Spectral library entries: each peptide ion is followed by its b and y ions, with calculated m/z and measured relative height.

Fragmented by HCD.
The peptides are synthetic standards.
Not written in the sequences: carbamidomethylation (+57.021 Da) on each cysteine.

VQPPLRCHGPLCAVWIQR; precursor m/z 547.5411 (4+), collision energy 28
175.119; 566 y1
228.134; 2786 b2
301.674; 414 y4^2
303.178; 687 y2
416.262; 2284 y3
472.573; 388 b12^3
523.272; 180 b9^2
523.284; 180 y8^2
571.798; 173 b10^2
571.811; 173 y9^2
600.321; 159 y10^2
602.341; 6733 y4
621.659; 629 y15^3
628.340; 164 b11^2
654.010; 10000 y16^3
701.409; 1148 y5
708.355; 1655 b12^2
743.874; 2737 b13^2
772.446; 919 y6
793.408; 1208 b14^2
931.985; 670 y15^2
932.477; 1218 y7
1045.536; 163 b9

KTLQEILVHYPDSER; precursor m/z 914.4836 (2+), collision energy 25
175.119; 3064 y1
391.194; 3911 y3
600.335; 1499 b5
603.273; 6426 y5
713.419; 3201 b6
766.337; 4807 y6
799.912; 2258 y13^2
826.503; 2212 b7
850.436; 1498 y14^2
903.396; 10000 y7
925.572; 4609 b8
1002.464; 5840 y8
1062.631; 3345 b9
1115.548; 4714 y9
1225.694; 5063 b10
1228.632; 2361 y10
1357.675; 2062 y11
1437.774; 2261 b12

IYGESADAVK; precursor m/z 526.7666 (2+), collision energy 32
147.113; 381 y1
246.181; 398 y2
277.155; 1087 b2
317.218; 874 y3
334.176; 338 b3
432.245; 455 y4
463.219; 30 b4
470.225; 229 y9^2
503.282; 345 y5
590.314; 1405 y6
719.357; 634 y7
776.378; 10000 y8
939.442; 4102 y9